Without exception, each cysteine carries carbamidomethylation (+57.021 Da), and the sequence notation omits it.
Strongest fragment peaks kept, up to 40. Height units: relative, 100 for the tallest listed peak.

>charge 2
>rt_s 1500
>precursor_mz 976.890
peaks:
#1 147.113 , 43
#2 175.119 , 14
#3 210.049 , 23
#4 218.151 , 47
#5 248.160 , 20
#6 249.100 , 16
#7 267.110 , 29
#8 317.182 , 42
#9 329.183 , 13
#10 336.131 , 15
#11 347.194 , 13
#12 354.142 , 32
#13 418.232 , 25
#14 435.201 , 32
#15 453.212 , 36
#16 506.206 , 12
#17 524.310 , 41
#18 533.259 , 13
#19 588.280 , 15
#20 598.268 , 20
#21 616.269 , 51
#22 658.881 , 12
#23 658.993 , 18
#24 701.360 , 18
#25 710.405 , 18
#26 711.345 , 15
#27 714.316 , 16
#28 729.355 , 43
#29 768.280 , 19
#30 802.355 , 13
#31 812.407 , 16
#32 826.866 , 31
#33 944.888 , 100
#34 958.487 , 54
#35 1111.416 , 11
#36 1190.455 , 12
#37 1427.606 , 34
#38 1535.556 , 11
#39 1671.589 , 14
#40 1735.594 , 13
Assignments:
  147.113 y1 +K
  218.151 y2 +A
  347.194 y3 +E
  418.232 y4 +A
  533.259 y5 +D
  802.355 y14(2+)
  506.206 b4
  1190.455 b10
  1535.556 b13 +DDD
  768.280 b13(2+)
  329.183 y3-18
  944.888 precursor-64(2+)
Best candidate: M[Oxidation]SDRPVEDEDDDDAEAK
P(correct): 0.99
Molecular formula: C75H117N21O38S
Monoisotopic mass: 1951.7589 Da
Backbone bonds with an ion: 8 of 16
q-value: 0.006
Source protein: Importin N-terminal domain-containing protein (imb-3, Q9N5V3)
Location: 798-814
Measured neutral mass: 1951.765 Da

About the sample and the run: The study covers Caenorhabditis elegans and Homo sapiens. Protease: trypsin. Peptides were fragmented with HCD and the spectra were recorded on Q Exactive HF.